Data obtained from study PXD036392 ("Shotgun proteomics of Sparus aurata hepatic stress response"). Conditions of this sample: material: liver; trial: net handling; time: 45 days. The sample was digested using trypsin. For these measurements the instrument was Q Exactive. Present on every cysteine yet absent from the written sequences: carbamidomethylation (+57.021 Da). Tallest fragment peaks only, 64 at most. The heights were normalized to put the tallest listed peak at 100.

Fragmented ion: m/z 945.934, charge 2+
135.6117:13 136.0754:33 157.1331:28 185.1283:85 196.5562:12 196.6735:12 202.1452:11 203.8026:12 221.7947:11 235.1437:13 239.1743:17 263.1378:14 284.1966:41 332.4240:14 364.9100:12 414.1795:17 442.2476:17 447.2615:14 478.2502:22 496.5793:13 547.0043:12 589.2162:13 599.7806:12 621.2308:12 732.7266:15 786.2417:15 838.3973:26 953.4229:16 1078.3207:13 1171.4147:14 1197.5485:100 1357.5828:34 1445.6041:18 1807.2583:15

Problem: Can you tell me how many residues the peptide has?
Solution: 16 residues in total.

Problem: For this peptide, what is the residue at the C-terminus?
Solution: Lysine, i.e. K.

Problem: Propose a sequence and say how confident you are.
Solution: IAVYSCPFDCTVTETK
Estimated confidence: near certain

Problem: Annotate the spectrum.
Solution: 136.0754 [imm. Y]; 157.1331 [a_2]; 185.1283 [b_2]; 235.1437 [int VY-CO]; 263.1378 [int VY]; 284.1966 [b_3]; 447.2615 [b_4]; 478.2502 [y_4]; 621.2308 [int PFDCT]; 838.3973 [y_7]; 953.4229 [y_8]; 1197.5485 [y_10]; 1357.5828 [y_11]

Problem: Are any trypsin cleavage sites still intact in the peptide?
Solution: Zero.